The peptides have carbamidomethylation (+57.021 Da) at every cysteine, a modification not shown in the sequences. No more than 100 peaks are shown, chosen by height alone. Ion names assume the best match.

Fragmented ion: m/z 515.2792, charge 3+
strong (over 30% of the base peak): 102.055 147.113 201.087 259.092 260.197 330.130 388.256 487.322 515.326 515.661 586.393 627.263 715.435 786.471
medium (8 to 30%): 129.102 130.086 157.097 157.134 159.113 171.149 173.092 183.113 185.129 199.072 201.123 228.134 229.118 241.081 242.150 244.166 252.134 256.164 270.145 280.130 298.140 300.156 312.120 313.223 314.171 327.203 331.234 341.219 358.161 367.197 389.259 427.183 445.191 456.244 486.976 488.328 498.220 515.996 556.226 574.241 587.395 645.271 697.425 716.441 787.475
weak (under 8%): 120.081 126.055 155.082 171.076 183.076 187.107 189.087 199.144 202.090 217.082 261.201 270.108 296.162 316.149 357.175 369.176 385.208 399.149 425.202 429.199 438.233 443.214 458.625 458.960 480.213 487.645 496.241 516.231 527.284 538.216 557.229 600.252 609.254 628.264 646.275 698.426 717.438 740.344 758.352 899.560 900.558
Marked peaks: a1 at 102.06, y1-H2O at 129.10, y1-NH3 at 130.09, y1 at 147.11, int VG at 157.10, int AL-CO at 157.13, int SV-CO at 159.11, int VV-CO at 171.15, int EA-CO at 173.09, int EA-H2O at 183.08, int AL at 185.13, int SV at 187.11, a2 at 189.09, b2-H2O at 199.07, int VV at 199.14, int EA at 201.09, int VE-CO at 201.12, int EA iso1 at 202.09, b2 at 217.08, int VGA at 228.13, int VE at 229.12, int EE-H2O at 241.08, int GAL at 242.15, y5++ at 244.17, int ALA at 256.16, int EE at 259.09, y2 at 260.20, y2 iso1 at 261.20, int EAL-H2O at 296.16, b3-H2O at 298.14, int AEV at 300.16, int EEA-H2O at 312.12, y3-H2O at 313.22, int EAL at 314.17, b3 at 316.15, int VVGA at 327.20, int EEA at 330.13, y3 at 331.23, int VGAL at 341.22, int VEE at 358.16, int EALA at 385.21, y4 at 388.26, y4 iso1 at 389.26, b4-H2O at 427.18, int VEEA at 429.20, int EEAL at 443.21, b4 at 445.19, y5 at 487.32, y5 iso1 at 488.33, b5-H2O at 556.23, b5-H2O iso1 at 557.23, b5 at 574.24, y6 at 586.39, y6 iso1 at 587.40, b6-H2O at 627.26, b6-H2O iso1 at 628.26, b6 at 645.27, b6 iso1 at 646.28, y7-H2O at 697.43, y7-H2O iso1 at 698.43, y7 at 715.44, y7 iso1 at 716.44, y7 iso2 at 717.44, b7-H2O at 740.34, b7 at 758.35, y8 at 786.47, y8 iso1 at 787.48, y9 at 899.56, y9 iso1 at 900.56
Sequences that fit:
- ESVEEALAEVVGALK [almost certain]
Modifications: none | Chemical formula: C67H114N16O25 | Monoisotopic mass: 1542.8141 Da | Precursor error: +1.1 ppm | Bonds covered: 13 of 14 | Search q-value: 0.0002 | Precursor neutral mass: 1542.816 Da | Residues whose order the peaks leave open: E1-S2

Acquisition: The protease used was trypsin. Fragmentation by HCD; spectra measured on Q Exactive HF.